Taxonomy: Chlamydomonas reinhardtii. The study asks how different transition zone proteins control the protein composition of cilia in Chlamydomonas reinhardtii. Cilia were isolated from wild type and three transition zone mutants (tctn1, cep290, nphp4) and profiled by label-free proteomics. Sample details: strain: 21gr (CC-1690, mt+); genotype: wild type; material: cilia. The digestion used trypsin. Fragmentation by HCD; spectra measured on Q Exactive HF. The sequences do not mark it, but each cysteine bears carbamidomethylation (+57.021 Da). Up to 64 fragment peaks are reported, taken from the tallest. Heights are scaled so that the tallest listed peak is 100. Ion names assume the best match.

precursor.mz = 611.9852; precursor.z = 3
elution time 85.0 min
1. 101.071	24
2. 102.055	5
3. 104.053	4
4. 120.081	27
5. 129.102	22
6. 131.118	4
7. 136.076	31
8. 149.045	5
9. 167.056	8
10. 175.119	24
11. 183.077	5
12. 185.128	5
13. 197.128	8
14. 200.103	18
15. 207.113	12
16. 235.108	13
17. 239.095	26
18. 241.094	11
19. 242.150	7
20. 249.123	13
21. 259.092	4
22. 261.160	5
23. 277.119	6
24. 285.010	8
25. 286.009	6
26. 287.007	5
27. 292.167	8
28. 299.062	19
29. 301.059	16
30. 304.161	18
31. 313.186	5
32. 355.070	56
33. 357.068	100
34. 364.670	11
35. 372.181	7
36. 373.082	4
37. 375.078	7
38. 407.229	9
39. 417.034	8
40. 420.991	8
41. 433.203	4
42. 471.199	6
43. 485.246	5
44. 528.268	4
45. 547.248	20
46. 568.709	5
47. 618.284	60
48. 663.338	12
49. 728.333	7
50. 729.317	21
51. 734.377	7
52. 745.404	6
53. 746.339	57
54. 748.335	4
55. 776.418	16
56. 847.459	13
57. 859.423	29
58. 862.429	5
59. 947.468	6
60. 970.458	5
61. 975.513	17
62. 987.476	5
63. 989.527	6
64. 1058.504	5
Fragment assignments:
  175.119 y1+ +R
  304.161 y2+ +E
  433.203 y3+ +E
  547.248 y4+ +N
  618.284 y5+ +A
  746.339 y6+ +Q
  859.423 y7+ +I
  987.476 y8+ +Q
  1058.504 y9+ +A
  292.167 b2+ +YK
  663.338 b5+ +EEL
  776.418 b6+ +L
  847.459 b7+ +A
  975.513 b8+ +Q
  728.333 y6-H2O+
  729.317 y6-NH3+
  364.670 y6-H2O++
  970.458 y8-NH3+
  485.246 y8-H2O++
  185.128 int LA
  200.103 int AQ
  242.150 int QI
  259.092 int EE
  313.186 int LAQ
  101.071 Q immonium
  102.055 E immonium
  136.076 Y immonium
What it could be: {"YKEELLAQIQANEER": "firm"}
Modifications: none
Chemical formula: C79H128N22O28
Mass error: +3.8 ppm
Share of listed intensity explained: 48%
Cleavages seen: 11 of 14
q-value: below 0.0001